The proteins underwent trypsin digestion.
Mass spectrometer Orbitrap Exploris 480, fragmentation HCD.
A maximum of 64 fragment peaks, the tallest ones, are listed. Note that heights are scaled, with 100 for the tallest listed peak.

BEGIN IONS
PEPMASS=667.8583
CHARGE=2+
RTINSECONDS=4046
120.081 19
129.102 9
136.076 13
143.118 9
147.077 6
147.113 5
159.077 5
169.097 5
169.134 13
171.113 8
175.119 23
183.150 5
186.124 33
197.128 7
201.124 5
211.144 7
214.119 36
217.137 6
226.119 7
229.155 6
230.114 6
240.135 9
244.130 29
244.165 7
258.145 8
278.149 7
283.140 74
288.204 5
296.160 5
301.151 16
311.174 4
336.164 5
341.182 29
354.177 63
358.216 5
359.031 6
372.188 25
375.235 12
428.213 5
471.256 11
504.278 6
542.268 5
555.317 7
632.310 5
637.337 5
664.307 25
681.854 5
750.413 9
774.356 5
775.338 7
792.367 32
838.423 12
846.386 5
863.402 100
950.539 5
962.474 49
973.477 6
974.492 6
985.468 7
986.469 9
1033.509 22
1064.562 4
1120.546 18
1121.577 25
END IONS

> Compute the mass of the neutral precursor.
Evaluating 2 × (m/z − 1.00728) gives 1333.702 Da.

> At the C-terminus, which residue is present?
It is arginine (R).

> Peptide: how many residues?
A total of 12 residues.

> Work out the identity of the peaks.
214.119 -> b2 | 186.124 -> a2 | 1121.577 -> y10 | 175.119 -> y1 | 136.076 -> immonium Y | 750.413 -> y6 | 973.477 -> b9-NH3 | 950.539 -> y8 | 637.337 -> y5 | 1064.562 -> y9

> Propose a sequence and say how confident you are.
NVGNSILYEAVR (prob. 99%)

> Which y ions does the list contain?
y1, y5, y6, y8, y9 and y10.

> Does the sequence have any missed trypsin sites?
Missed sites: 0.

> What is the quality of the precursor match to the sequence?
Theoretical m/z 667.8568; mass error +2.3 ppm.